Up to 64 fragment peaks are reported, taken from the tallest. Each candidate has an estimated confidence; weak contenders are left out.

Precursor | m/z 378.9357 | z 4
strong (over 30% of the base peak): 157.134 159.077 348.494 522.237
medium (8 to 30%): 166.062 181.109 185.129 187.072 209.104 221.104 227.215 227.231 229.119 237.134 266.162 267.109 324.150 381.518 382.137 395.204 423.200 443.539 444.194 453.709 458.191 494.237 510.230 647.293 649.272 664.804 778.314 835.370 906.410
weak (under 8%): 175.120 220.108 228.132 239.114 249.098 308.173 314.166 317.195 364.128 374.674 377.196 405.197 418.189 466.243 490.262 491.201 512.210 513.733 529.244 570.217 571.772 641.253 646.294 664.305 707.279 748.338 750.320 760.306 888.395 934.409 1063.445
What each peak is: 157.134 a2, 159.077 internal AS, 181.109 internal HA-CO, 185.129 b2, 187.072 internal DA, 209.104 internal HA, 221.104 internal E(-h2o)H-CO, 229.119 internal ID, 237.134 internal VH, 239.114 internal TH, 249.098 internal E(-h2o)H, 266.162 y2-H2O, 308.173 internal AVH, 324.150 y5^2, 348.494 y9^3, 364.128 internal HDE(-h2o), 374.674 y6^2, 377.196 y3-H2O, 381.518 y10^3, 395.204 y3, 405.197 y11^3, 418.189 y7^2, 423.200 internal DAVH, 443.539 y12^3, 453.709 y8^2, 510.230 y4, 522.237 y9^2, 571.772 y10^2, 647.293 y5, 664.804 y12^2, 748.338 y6, 835.370 y7, 888.395 y8-H2O, 906.410 y8
Candidate: AIDAVHASTHDE(-h2o)HK
Assignment confidence: likely
Other candidates: AIDAVHASTHD(-h2o)EHK - unlikely

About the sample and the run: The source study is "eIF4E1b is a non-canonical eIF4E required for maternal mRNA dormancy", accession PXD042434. The sample comes from Danio rerio. Digestion of the proteins employed trypsin. Fragmentation was carried out by HCD.